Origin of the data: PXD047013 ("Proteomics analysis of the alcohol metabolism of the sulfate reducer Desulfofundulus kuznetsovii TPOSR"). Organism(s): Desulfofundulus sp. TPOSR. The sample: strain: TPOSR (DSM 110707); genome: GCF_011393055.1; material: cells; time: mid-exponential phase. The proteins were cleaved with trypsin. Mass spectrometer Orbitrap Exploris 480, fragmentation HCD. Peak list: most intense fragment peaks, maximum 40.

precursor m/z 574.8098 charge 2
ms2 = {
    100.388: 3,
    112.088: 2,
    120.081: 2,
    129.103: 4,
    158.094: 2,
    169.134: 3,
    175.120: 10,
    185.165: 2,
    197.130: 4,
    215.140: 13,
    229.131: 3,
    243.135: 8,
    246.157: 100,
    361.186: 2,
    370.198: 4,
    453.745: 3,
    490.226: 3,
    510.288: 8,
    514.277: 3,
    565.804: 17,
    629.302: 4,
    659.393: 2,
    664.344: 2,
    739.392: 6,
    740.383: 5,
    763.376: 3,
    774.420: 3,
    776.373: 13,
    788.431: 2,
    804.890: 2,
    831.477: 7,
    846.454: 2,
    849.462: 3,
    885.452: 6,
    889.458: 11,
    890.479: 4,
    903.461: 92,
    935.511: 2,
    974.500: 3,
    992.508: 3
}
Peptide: EIIFREDAR
Confidence: 0.99
Mods: none; Chemical formula: C50H81N15O16; Calculated monoisotopic mass: 1147.5986 Da; Mass error: +5.6 ppm; Intensity explained: 83%; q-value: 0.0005; Precursor neutral mass: 1147.605 Da; Order taken from the database: I3-R5
Fragment matches: {"imm(R-NH3)": 112.088, "imm(F)": 120.081, "y1-NH3": 158.094, "y1": 175.120, "a2": 215.140, "y2-NH3": 229.131, "b2": 243.135, "y2": 246.157, "y3": 361.186, "y7^2+": 453.745, "y4": 490.226, "y8^2+": 510.288, "p-H2O^2+": 565.804, "y5-NH3": 629.302, "b5": 659.393, "y6-NH3": 776.373, "b6": 788.431, "b7-H2O": 885.452, "y7-NH3": 889.458, "b7": 903.461, "b8": 974.500}